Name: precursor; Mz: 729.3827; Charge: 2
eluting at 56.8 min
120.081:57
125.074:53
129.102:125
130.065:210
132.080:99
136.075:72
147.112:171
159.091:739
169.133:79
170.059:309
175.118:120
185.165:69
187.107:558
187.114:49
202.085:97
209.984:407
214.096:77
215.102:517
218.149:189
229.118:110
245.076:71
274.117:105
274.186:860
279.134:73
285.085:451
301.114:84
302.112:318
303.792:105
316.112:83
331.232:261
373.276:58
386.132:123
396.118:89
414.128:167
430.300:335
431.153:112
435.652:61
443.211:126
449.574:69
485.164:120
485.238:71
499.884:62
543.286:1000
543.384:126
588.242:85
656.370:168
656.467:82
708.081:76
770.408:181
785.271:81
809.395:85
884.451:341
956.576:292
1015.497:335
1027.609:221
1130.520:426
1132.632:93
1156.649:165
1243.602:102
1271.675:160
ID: WDEAGNEIIVLAK
Conf.: 0.99
Alternative assignments: none close
Theoretical neutral mass: 1456.7562 Da
Mass error: -3.7 ppm
Share of listed intensity explained: 31%
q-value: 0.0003
Precursor neutral mass: 1456.751 Da
Stretches of unproven order: G5-E7
Fragment annotation:
  129.102 y1-H2O
  147.112 y1
  159.091 imm(W)
  218.149 y2
  274.117 a2
  301.114 int GNE
  302.112 b2
  316.112 int DEA
  331.232 y3
  430.300 y4
  431.153 b3
  543.384 y5
  656.467 y6
  785.271 b7-NH3
  956.576 y9
  1027.609 y10
  1156.649 y11
  1271.675 y12

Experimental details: The sample originates from Actinia fragacea. Digestion was done with trypsin. Instrument: Q Exactive HF, HCD.